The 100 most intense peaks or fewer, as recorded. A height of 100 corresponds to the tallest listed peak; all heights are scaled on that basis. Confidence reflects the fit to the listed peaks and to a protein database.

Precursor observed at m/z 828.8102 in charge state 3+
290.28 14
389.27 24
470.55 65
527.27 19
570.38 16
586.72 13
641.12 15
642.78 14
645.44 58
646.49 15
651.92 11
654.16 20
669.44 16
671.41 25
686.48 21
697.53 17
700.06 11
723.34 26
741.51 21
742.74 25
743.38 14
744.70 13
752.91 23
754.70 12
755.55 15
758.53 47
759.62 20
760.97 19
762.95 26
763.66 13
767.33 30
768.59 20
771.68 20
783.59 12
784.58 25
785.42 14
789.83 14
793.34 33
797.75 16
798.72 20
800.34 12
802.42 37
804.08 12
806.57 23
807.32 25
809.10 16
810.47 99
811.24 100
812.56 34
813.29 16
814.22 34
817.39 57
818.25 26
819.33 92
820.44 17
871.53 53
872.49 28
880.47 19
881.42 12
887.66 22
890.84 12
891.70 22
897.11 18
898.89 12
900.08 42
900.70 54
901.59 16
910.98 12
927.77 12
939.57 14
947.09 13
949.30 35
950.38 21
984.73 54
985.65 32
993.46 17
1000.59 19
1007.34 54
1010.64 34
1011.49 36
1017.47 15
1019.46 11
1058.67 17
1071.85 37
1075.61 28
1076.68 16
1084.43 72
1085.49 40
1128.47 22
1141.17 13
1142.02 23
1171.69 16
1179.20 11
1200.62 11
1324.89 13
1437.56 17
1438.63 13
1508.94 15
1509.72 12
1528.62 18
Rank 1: [Carbamidomethyl]-FLEQQNKILLAELEQLKGQGK
Confidence: 70%
Annotation:
- 290.28: a2
- 389.27: y4
- 642.78: b10 2+
- 723.34: y19 3+
- 758.53: y7
- 759.62: y7 iso1
- 800.34: b6-NH3
- 817.39: b6
- 818.25: b6 iso1
- 887.66: y8
- 891.70: y16 2+
- 984.73: b16 2+
- 1000.59: y9
- 1019.46: y18 2+
- 1058.67: b8
- 1084.43: y19 2+
- 1171.69: b9
- 1200.62: y11

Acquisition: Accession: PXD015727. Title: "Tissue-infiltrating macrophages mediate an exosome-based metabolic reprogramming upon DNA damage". Organism(s): Mus musculus. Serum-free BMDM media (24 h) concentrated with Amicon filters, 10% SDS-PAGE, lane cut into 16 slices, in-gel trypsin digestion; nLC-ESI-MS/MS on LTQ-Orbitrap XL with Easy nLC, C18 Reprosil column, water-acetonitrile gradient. The peptides come from proteins digested with trypsin. MS2 resolution: low (0.5 m/z tolerance).